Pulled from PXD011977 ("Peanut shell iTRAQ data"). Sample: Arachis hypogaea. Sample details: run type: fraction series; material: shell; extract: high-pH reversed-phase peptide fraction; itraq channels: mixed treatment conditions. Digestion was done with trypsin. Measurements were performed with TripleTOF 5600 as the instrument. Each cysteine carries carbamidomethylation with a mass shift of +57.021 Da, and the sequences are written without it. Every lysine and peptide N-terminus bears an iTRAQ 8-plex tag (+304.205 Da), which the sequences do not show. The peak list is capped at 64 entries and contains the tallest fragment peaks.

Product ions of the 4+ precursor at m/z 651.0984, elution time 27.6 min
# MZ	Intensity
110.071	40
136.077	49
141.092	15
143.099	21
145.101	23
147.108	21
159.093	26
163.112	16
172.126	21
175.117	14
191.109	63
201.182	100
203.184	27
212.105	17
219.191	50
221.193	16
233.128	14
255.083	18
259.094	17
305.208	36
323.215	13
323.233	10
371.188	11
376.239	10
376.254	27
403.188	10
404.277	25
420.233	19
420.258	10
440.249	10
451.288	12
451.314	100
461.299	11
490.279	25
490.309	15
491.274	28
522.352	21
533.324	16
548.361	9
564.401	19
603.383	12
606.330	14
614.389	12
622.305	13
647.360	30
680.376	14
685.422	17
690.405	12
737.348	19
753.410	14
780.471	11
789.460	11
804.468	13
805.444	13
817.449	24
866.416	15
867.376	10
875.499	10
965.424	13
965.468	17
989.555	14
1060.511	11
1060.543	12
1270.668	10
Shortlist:
  ANLSNANLEGALATGNTSFK 90%
PTMs: only the fixed ones; Molecular formula: C98[13C]14H185N31[15N]2O37; Mass error: -14.4 ppm; Backbone bonds with an ion: 8 of 19; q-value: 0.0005; Stretches of unproven order: N2-L3, L8-T17, S18-F19
Identified fragments: 376.254 b1 | 451.314 y1 | 603.383 b3 | 685.422 y3 | 690.405 b4 | 804.468 b5 | 875.499 b6 | 989.555 b7 | 1270.668 b10-H2O